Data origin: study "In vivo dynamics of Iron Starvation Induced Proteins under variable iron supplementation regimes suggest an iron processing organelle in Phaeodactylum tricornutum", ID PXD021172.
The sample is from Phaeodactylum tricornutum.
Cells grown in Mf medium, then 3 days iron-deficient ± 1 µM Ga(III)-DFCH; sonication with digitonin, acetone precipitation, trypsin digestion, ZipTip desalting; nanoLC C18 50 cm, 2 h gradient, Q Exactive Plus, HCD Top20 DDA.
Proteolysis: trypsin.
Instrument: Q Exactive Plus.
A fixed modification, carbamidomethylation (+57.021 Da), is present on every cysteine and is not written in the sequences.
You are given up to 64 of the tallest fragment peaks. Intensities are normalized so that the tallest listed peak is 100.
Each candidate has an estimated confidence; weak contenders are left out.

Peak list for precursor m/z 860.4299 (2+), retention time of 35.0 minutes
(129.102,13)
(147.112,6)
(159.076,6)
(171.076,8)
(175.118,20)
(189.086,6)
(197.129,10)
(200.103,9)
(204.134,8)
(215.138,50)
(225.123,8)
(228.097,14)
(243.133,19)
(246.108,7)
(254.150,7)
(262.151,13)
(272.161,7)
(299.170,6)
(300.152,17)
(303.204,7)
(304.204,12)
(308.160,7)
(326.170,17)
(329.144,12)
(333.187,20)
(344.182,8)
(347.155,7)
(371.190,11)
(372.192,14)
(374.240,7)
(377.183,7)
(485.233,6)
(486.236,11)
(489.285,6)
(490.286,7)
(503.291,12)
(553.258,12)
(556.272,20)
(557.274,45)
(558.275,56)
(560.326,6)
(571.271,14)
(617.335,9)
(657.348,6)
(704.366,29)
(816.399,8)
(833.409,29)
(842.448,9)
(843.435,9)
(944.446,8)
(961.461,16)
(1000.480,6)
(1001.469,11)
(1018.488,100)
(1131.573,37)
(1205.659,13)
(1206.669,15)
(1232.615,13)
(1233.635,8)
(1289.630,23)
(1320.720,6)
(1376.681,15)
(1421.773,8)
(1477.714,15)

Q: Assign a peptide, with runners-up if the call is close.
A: EITSGTLGQESNGLASR
Conf.: 99%
Lower-ranked matches: none in contention

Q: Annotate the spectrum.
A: 159.076 (GT internal) | 171.076 (TS-H2O internal) | 175.118 (y1) | 189.086 (TS internal) | 215.138 (a2) | 225.123 (b2-H2O) | 228.097 (TSG-H2O internal) | 243.133 (b2) | 246.108 (TSG internal) | 254.150 (GTL-H2O internal) | 262.151 (y2) | 272.161 (GTL internal) | 299.170 (LGQ internal) | 326.170 (b3-H2O) | 333.187 (y3) | 344.182 (b3) | 347.155 (TSGT internal) | 503.291 (y5) | 571.271 (b6-H2O) | 617.335 (y6) | 704.366 (y7) | 833.409 (y8) | 944.446 (y9-NH3) | 961.461 (y9) | 1000.480 (y10-H2O) | 1001.469 (y10-NH3) | 1018.488 (y10) | 1131.573 (y11) | 1232.615 (y12) | 1289.630 (y13) | 1376.681 (y14) | 1477.714 (y15)

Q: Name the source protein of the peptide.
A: Uncharacterized protein (PHATRDRAFT_44430, B7FU28), residues 134 to 150.

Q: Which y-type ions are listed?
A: y1, y2, y3, y5, y6, y7, y8, y9, y10, y11, y12, y13, y14 and y15.